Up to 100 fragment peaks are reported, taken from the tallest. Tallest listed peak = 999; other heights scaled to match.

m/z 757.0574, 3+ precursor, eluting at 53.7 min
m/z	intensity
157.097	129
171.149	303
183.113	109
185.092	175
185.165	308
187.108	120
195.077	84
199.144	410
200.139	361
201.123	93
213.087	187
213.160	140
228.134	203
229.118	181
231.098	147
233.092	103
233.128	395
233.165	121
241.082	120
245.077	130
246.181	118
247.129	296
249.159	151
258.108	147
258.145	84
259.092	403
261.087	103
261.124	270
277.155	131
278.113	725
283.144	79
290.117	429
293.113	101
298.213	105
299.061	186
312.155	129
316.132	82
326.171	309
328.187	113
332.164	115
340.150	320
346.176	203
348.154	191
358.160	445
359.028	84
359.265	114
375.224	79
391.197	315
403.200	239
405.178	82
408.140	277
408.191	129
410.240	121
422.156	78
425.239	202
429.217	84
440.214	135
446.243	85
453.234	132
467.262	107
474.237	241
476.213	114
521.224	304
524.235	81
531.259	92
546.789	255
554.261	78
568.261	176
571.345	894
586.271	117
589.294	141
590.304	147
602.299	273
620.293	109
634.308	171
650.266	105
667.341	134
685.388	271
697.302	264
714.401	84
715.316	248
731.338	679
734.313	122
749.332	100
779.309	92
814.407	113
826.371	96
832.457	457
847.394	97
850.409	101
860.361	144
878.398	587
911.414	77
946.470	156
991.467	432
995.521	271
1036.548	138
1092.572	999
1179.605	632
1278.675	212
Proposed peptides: no peptide assigned
Measured neutral mass: 2268.150 Da

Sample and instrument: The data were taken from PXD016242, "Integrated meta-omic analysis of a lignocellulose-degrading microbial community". Sample conditions: organism: SEM1b microbial consortium (Ruminiclostridium thermocellum, Coprothermobacter proteolyticus, Methanothermobacter thermautotrophicus and others); material: cells from culture; medium: spruce cellulose medium; time: 13 h. Protein cleavage by trypsin. Setup: Q Exactive, HCD.